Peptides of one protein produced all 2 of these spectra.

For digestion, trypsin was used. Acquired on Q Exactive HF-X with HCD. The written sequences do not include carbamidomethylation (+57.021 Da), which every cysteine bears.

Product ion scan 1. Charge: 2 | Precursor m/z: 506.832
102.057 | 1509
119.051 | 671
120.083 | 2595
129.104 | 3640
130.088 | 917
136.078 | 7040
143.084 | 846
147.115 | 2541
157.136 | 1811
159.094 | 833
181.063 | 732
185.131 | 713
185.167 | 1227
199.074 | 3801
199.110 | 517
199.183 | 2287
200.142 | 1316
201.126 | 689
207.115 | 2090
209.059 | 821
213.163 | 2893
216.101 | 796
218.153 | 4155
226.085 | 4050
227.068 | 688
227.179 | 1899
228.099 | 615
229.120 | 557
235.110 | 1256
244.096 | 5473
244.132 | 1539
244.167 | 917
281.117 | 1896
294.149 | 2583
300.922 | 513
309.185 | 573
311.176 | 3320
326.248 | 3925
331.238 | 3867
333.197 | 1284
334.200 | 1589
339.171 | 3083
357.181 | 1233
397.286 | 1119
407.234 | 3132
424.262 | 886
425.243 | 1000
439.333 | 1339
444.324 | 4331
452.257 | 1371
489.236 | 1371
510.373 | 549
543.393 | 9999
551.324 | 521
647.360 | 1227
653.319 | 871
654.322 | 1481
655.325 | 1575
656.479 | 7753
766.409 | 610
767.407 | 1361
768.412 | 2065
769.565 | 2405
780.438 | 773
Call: ENIIVIIAK (near certain)
Peak annotations: 102.057 -> a_1 | 129.104 -> y_1-H2O | 130.088 -> y_1-NH3 | 147.115 -> y_1 | 157.136 -> internal IA-CO | 185.131 -> internal IA | 185.167 -> internal IV-CO | 199.183 -> internal II-CO | 200.142 -> y_2-H2O | 201.126 -> y_2-NH3 | 213.163 -> internal IV | 216.101 -> a_2 | 218.153 -> y_2 | 226.085 -> b_2-H2O | 227.068 -> b_2-NH3 | 227.179 -> internal II | 244.096 -> b_2 | 326.248 -> internal IIV | 331.238 -> y_3 | 339.171 -> b_3-H2O | 357.181 -> b_3 | 397.286 -> internal VIIA | 439.333 -> internal IIVI | 444.324 -> y_4 | 452.257 -> b_4-H2O | 543.393 -> y_5 | 551.324 -> b_5-H2O | 656.479 -> y_6 | 769.565 -> y_7

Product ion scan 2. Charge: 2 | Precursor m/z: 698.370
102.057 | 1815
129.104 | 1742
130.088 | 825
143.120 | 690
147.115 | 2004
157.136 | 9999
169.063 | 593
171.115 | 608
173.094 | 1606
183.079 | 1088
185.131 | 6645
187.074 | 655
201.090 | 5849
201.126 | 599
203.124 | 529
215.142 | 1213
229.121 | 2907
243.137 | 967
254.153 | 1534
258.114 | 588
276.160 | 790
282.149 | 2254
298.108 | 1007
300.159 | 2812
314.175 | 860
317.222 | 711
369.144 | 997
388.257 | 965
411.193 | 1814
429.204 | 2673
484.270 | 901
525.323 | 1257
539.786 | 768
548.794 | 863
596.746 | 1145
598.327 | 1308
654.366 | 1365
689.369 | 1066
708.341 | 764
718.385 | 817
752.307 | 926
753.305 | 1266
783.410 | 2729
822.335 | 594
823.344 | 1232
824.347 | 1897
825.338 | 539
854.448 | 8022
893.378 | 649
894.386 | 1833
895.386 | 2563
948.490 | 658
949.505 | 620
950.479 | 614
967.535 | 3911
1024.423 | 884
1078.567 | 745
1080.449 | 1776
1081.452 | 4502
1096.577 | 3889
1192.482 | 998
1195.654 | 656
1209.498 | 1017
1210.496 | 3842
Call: EAVEIAEEHAGLK (near certain)
Peak annotations: 102.057 -> a_1 | 129.104 -> y_1-H2O | 130.088 -> y_1-NH3 | 143.120 -> internal AV-CO | 147.115 -> y_1 | 157.136 -> internal IA-CO | 171.115 -> internal AV | 173.094 -> a_2 | 183.079 -> b_2-H2O | 185.131 -> internal IA | 201.090 -> b_2 | 201.126 -> internal VE-CO | 215.142 -> internal EI-CO | 229.121 -> internal VE | 243.137 -> internal EI | 282.149 -> b_3-H2O | 300.159 -> b_3 | 314.175 -> internal EIA | 317.222 -> y_3 | 388.257 -> y_4 | 411.193 -> b_4-H2O | 429.204 -> b_4 | 484.270 -> y_9++ | 525.323 -> y_5 | 539.786 -> y_10-H2O++ | 548.794 -> y_10++ | 598.327 -> y_11++ | 654.366 -> y_6 | 689.369 -> prec-H2O++ | 783.410 -> y_7 | 854.448 -> y_8 | 967.535 -> y_9 | 1078.567 -> y_10-H2O | 1096.577 -> y_10 | 1195.654 -> y_11

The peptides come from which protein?
DUF5590 domain-containing protein (RAK27_17655, A0AAW9K3X5, Carnobacterium maltaromaticum).

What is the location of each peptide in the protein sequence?
EAVEIAEEHAGLK (37-49), ENIIVIIAK (74-82).

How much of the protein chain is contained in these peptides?
Covered: 22 of 158 residues = 14%.